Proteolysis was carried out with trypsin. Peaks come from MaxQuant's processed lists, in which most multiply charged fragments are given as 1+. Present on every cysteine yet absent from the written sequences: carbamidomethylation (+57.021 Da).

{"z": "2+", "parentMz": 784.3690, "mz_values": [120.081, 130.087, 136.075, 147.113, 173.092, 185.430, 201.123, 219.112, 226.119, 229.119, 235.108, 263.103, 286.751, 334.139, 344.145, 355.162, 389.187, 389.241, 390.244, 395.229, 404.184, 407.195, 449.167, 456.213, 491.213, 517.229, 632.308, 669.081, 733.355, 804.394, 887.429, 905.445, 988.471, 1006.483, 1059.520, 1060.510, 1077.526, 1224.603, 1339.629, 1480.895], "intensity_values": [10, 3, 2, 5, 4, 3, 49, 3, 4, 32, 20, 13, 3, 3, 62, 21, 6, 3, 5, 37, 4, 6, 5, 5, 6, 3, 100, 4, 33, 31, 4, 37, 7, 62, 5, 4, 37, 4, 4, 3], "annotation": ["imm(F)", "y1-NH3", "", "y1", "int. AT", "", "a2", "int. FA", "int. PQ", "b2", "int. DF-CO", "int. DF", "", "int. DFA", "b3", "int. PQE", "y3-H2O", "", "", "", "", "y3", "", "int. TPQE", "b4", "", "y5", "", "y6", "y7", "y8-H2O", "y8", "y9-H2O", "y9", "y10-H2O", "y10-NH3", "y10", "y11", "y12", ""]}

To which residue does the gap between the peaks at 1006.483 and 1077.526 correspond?
The interval measures 71.043 and matches alanine (A), residue mass 71.037.

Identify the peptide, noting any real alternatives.
* DLDFATTATPQEMK | 0.99

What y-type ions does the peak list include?
y1, y3, y5, y6, y7, y8, y9, y10, y11 and y12.

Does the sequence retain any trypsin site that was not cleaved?
No missed sites.

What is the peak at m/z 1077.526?
The m/z 1077.526 peak is y10, meaning the last 10 residues (ATTATPQEMK), charge 1+.